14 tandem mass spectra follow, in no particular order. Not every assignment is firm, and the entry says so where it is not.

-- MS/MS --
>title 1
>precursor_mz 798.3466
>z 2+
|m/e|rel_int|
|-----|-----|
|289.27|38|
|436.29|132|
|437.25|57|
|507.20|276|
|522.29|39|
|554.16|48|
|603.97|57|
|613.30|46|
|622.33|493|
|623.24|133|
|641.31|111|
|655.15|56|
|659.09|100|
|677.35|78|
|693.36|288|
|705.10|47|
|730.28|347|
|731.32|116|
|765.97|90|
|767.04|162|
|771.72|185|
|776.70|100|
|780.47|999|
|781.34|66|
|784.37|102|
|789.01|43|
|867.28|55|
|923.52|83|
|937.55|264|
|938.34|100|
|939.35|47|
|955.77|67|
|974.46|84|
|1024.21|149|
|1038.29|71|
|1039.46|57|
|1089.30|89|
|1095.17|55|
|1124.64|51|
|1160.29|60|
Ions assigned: none made
Suggested sequence: no reliable match

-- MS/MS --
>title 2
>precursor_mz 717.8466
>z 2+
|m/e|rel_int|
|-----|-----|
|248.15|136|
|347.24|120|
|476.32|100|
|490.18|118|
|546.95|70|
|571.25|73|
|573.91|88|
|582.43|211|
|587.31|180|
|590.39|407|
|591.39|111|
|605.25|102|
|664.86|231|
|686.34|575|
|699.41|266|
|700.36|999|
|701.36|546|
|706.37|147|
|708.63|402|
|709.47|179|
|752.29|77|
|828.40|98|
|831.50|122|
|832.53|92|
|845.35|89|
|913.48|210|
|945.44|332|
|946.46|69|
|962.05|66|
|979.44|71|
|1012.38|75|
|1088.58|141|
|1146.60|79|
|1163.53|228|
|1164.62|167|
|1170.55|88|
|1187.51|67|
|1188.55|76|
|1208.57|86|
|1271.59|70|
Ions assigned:
248.15: y(2)
347.24: y(3)
476.32: y(4)
590.39: y(5)
831.50: y(7)
945.44: y(8)
1163.53: y(9)
582.43: y(9)²⁺
490.18: b(4)
845.35: b(7)
1088.58: b(9)
1187.51: b(10)
1146.60: y(9)-NH3
587.31: b(5)-NH3
699.41: b(6)-H2O
828.40: b(7)-NH3
1170.55: b(10)-NH3
1271.59: b(11)-NH3
700.36: b(6)-NH3 or y(6)-H2O
708.63: parent-H2O²⁺
591.39: y(5) iso1
946.46: y(8) iso1
1164.62: y(9) iso1
Suggested sequence: DGVW[Dioxidation]NLQNEVTK
Assignment confidence: 90%
Formula: C61H95N17O23
Theoretical neutral mass: 1433.6787 Da
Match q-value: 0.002
From protein: Pre-mRNA-processing-splicing factor 8 (PRPF8, Q6P2Q9)
Organism: Homo sapiens

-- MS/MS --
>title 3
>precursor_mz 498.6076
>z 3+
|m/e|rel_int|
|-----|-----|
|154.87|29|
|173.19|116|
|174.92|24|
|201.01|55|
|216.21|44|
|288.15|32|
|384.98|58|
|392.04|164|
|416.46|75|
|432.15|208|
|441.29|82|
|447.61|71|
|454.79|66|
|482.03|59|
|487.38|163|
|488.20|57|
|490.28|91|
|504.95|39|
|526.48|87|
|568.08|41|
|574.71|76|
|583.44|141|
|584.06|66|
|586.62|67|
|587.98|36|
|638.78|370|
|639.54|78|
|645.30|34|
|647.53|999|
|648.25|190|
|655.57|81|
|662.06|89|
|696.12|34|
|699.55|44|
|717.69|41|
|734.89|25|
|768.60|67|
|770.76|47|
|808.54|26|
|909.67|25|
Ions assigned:
416.46: y(3)
487.38: y(4)
586.62: y(5)
447.61: y(8)²⁺
647.53: y(11)²⁺
432.15: y(11)³⁺
454.79: b(8)²⁺
638.78: y(11)-H2O²⁺
441.29: b(4)-NH3
173.19: a(2)
583.44: y(10)²⁺ or b(5)-H2O
488.20: y(4) iso1
Suggested sequence: SLQEE[Methyl]HVAVAQLR
Assignment confidence: 55%
Not ruled out: SLQE[Methyl]EHVAVAQLR [35%]
The peaks do not settle the modification site.
From protein: Plectin (PLEC, Q15149)
Organism: Homo sapiens

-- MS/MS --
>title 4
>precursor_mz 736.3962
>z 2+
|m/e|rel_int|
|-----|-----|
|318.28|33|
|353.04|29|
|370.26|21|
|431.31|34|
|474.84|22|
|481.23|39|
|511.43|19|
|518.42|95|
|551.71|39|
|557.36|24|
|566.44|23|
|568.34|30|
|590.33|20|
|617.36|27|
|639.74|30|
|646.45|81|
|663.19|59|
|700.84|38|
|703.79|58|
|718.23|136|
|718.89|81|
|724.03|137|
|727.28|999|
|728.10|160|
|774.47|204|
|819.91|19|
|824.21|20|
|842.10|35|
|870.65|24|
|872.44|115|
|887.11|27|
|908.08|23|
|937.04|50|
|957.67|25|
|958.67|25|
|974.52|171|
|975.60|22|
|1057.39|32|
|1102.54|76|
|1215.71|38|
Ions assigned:
318.28: y(2)
431.31: y(3)
518.42: y(4)
646.45: y(5)
774.47: y(6)
974.52: y(8)
1102.54: y(9)
1215.71: y(10)
370.26: b(3)
870.65: y(7)-NH3
957.67: y(8)-NH3
353.04: b(3)-NH3
481.23: b(4)-NH3
568.34: b(5)-NH3
557.36: a(5)
727.28: parent-H2O²⁺
975.60: y(8) iso1
Suggested sequence: QQIQSIQQSIE[Methyl]R
Assignment confidence: 90%
Formula: C61H106N20O22
Theoretical neutral mass: 1470.7791 Da
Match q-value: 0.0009
From protein: NHP2-like protein 1 (SNU13, P55769)
Organism: Homo sapiens

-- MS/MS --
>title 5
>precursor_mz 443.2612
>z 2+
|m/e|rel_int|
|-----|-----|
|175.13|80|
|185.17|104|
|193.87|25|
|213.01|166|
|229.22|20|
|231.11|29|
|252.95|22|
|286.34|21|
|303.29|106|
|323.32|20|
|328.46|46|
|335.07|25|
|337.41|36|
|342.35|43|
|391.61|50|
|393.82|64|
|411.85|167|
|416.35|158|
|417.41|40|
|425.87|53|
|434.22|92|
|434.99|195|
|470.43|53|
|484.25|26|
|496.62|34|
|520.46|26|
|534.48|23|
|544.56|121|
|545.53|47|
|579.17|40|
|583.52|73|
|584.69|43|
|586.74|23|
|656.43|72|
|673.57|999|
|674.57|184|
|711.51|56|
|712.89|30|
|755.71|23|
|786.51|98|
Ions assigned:
175.13: y(1)
303.29: y(2)
416.35: y(3)
544.56: y(4)
673.57: y(5)
337.41: y(5)²⁺
786.51: y(6)
393.82: y(6)²⁺
213.01: b(2)
342.35: b(3)
470.43: b(4)
583.52: b(5)
711.51: b(6)
286.34: y(2)-NH3
656.43: y(5)-NH3
185.17: a(2)
434.22: parent-H2O²⁺
417.41: y(3) iso1
545.53: y(4) iso1
674.57: y(5) iso1
Suggested sequence: VLEQLQR
Assignment confidence: 85%
Formula: C38H68N12O12
Theoretical neutral mass: 884.5080 Da

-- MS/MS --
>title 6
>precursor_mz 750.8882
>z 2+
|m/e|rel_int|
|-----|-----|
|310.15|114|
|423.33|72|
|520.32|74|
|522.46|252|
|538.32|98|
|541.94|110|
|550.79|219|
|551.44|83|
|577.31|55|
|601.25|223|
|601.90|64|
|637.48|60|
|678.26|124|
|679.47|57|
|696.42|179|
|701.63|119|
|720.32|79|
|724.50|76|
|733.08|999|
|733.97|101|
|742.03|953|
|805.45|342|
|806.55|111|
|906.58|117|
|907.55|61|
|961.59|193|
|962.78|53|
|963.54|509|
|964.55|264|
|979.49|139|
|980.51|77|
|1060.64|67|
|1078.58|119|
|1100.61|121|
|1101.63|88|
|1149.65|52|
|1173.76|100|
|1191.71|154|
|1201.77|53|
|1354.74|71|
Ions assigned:
310.15: y(2)
423.33: y(3)
522.46: y(4)
637.48: y(5)
805.45: y(7)
906.58: y(8)
963.54: y(9)
1100.61: y(10)
550.79: y(10)²⁺
1201.77: y(11)
601.25: y(11)²⁺
701.63: y(13)²⁺
538.32: b(5)
696.42: b(7)
979.49: b(10)
1078.58: b(11)
1191.71: b(12)
1354.74: b(13)
541.94: y(10)-H2O²⁺
520.32: b(5)-H2O
577.31: b(6)-H2O
961.59: b(10)-H2O
1060.64: b(11)-H2O
1173.76: b(12)-H2O
678.26: b(7)-H2O or b(13)²⁺
742.03: parent-H2O²⁺
806.55: y(7) iso1
907.55: y(8) iso1
962.78: b(10)-H2O iso1
964.55: y(9) iso1
980.51: b(10) iso1
1101.63: y(10) iso1
Suggested sequence: [Acetyl]-GSITHGTPADVLYK
Assignment confidence: 85%
Formula: C67H105N17O22
Theoretical neutral mass: 1499.7620 Da
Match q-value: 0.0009
From protein: Nuclear receptor corepressor 2 (NCOR2, Q9Y618)
Organism: Homo sapiens

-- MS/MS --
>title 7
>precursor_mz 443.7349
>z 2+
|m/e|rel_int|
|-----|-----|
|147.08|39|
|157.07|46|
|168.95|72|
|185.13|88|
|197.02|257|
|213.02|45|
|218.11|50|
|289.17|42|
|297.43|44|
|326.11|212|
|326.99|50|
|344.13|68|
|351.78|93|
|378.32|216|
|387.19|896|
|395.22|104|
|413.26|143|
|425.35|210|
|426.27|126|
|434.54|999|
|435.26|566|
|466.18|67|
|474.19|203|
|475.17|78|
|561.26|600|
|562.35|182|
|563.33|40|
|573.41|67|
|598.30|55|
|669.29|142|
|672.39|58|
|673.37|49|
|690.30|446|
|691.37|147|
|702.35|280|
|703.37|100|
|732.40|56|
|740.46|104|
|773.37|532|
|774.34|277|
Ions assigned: none made
Suggested sequence: unidentified

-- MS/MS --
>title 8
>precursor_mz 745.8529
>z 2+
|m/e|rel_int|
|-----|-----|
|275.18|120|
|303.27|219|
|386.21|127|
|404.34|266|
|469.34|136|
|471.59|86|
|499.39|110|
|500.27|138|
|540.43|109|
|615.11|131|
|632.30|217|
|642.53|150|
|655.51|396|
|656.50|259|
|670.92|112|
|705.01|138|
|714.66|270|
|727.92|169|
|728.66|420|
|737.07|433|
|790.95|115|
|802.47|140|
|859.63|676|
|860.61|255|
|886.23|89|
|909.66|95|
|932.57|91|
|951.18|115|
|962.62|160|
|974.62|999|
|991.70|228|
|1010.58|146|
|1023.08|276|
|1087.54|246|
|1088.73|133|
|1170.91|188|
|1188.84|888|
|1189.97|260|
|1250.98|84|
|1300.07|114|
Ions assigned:
469.34: y(3)
540.43: y(4)
655.51: y(5)
802.47: y(6)
859.63: y(7)
974.62: y(8)
1087.54: y(9)
1188.84: y(10)
303.27: b(2)
404.34: b(3)
632.30: b(5)
386.21: b(3)-H2O
499.39: b(4)-H2O
275.18: a(2)
737.07: parent-H2O²⁺
860.61: y(7) iso1
1088.73: y(9) iso1
1189.97: y(10) iso1
Suggested sequence: [Delta:H(2)C(2)]-YLTLDGFDAM[Oxidation]FR
Assignment confidence: 75%

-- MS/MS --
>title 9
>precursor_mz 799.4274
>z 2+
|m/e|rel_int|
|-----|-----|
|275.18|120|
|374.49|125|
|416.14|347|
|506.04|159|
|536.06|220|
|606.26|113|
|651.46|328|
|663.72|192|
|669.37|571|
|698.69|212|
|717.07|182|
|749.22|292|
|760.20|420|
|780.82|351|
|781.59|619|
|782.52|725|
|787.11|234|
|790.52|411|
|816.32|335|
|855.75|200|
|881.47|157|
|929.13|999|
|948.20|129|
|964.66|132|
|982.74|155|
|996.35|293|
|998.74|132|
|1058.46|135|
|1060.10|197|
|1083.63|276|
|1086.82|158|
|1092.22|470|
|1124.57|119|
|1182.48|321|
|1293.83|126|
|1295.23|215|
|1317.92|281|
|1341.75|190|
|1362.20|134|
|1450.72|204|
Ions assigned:
506.04: y(5)
669.37: y(6)
782.52: y(7)
881.47: y(8)
996.35: y(9)
1083.63: y(10)
1182.48: y(11)
416.14: b(3)
717.07: b(6)
816.32: b(7)
275.18: a(2)
790.52: parent-H2O²⁺
Suggested sequence: [Delta:H(2)C(2)]-LYLVSDVLYNSSAK
Assignment confidence: 90%
Theoretical neutral mass: 1596.8399 Da
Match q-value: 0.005
From protein: U2 snRNP-associated SURP motif-containing protein (U2SURP, O15042)
Organism: Homo sapiens

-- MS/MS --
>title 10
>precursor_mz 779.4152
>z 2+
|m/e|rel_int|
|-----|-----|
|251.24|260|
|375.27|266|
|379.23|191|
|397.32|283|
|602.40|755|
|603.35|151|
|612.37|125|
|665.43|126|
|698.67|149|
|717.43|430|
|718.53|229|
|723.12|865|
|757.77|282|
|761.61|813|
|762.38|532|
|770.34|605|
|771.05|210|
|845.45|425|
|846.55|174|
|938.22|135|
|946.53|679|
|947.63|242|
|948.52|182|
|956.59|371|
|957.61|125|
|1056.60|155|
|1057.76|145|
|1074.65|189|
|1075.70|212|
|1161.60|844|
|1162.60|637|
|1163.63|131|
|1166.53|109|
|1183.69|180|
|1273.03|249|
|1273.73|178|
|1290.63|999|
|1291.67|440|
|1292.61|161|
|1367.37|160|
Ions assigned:
375.27: y(3)
602.40: y(5)
717.43: y(6)
845.45: y(7)
946.53: y(8)
1074.65: y(9)
1161.60: y(10)
1290.63: y(11)
397.32: b(3)
612.37: b(5)
956.59: b(8)
1183.69: b(10)
1056.60: y(9)-H2O
1273.73: y(11)-NH3
251.24: b(2)-NH3
379.23: b(3)-H2O
1166.53: b(10)-NH3
770.34: parent-H2O²⁺
603.35: y(5) iso1
718.53: y(6) iso1
846.55: y(7) iso1
947.63: y(8) iso1
957.61: b(8) iso1
1162.60: y(10) iso1
1291.67: y(11) iso1
Suggested sequence: [Delta:H(2)C(2)]-LKESQTQDNITVR
Assignment confidence: 65%

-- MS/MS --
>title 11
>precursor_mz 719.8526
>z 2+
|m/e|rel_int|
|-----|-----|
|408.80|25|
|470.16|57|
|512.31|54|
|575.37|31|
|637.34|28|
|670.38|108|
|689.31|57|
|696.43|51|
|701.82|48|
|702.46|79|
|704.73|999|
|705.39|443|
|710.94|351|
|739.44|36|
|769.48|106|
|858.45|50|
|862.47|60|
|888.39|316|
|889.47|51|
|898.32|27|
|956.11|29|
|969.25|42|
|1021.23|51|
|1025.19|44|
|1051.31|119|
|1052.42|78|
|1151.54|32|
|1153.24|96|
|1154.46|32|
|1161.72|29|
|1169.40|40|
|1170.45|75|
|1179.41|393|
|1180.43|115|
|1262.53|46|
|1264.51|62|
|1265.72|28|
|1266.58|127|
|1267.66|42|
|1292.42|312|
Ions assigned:
769.48: y(6)
898.32: y(7)
969.25: y(8)
1169.40: y(10)
470.16: b(4)
670.38: b(6)
888.39: b(8)
1051.31: b(9)
1179.41: b(10)
1292.42: b(11)
739.44: b(7)-H2O
1264.51: a(11)
710.94: parent-H2O²⁺
889.47: b(8) iso1
1052.42: b(9) iso1
1180.43: b(10) iso1
Suggested sequence: [Delta:H(2)C(2)]-SRAEAESMYQIK
Assignment confidence: 80%

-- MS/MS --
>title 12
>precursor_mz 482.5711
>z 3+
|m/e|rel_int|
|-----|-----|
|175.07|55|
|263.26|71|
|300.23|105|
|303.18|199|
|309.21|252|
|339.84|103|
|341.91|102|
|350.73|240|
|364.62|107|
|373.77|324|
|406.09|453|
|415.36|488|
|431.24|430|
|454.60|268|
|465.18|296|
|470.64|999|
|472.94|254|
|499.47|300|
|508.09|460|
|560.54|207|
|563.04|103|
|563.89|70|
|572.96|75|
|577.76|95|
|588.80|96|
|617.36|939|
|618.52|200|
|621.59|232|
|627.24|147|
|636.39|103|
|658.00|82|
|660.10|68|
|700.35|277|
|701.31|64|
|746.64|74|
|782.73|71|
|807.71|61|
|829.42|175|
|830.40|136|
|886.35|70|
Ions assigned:
175.07: y(1)
303.18: y(2)
431.24: y(3)
617.36: y(5)
309.21: y(5)²⁺
373.77: y(6)²⁺
588.80: y(10)²⁺
700.35: b(6)
350.73: b(6)²⁺
829.42: b(7)
415.36: b(7)²⁺
886.35: b(8)
508.09: b(9)²⁺
636.39: b(11)²⁺
658.00: y(11)-H2O²⁺
341.91: b(6)-H2O²⁺
499.47: b(9)-H2O²⁺
618.52: y(5) iso1
701.31: b(6) iso1
Suggested sequence: LRAETEQ[Deamidated]GEQQR
Assignment confidence: 99%
Formula: C57H96N20O24
Theoretical neutral mass: 1444.6906 Da
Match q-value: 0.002
From protein: Plectin (PLEC, Q15149)
Organism: Homo sapiens

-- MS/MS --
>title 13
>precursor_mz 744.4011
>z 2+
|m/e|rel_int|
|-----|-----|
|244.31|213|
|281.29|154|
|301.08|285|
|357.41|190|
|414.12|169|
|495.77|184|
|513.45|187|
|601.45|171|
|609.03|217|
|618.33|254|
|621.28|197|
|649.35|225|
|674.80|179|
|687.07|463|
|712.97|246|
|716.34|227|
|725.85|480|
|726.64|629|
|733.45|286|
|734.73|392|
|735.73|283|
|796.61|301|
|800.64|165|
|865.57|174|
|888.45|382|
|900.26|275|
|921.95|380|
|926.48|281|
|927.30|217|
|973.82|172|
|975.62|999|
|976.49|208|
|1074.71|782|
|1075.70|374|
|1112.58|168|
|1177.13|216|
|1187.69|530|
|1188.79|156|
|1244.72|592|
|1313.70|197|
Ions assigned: none made
Suggested sequence: none found

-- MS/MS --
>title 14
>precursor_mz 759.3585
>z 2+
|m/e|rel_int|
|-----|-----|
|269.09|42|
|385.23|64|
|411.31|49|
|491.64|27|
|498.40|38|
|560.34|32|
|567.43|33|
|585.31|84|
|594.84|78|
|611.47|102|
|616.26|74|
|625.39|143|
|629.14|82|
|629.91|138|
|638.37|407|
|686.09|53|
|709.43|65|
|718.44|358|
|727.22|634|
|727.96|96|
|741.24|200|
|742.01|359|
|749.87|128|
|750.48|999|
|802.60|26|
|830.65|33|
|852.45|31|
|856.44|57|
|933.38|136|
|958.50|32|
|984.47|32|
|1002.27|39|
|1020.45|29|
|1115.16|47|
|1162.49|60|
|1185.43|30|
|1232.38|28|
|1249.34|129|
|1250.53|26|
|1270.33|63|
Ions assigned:
385.23: y(3)
498.40: y(4)
585.31: y(5)
958.50: y(8)
1162.49: y(10)
1249.34: y(11)
625.39: y(11)²⁺
269.09: b(2)
560.34: b(5)
933.38: b(8)
1020.45: b(9)
616.26: y(11)-H2O²⁺
1002.27: b(9)-H2O
750.48: parent-H2O²⁺
1250.53: y(11) iso1
Suggested sequence: [Delta:H(2)C(2)]-LESGM[Oxidation]QNMSIHTK
Assignment confidence: 85%
Theoretical neutral mass: 1516.7014 Da
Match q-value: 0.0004
From protein: Keratin, type II cytoskeletal 8 (KRT8, P05787)
Organism: Homo sapiens

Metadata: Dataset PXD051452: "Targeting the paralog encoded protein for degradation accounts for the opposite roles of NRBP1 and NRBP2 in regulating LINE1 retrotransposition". Organism of origin: Homo sapiens. CHAPS lysis, anti-NRBP1/2 or IgG immunoprecipitation on Protein G Dynabeads, 4–12% Bis-Tris gel, in-gel trypsin digestion; nanoLC C18 on LTQ Orbitrap XL (TOP5) or Orbitrap Elite (TOP25), data-dependent acquisition. Protein cleavage by trypsin. Fragment masses are of low resolution, good to about 0.5 m/z.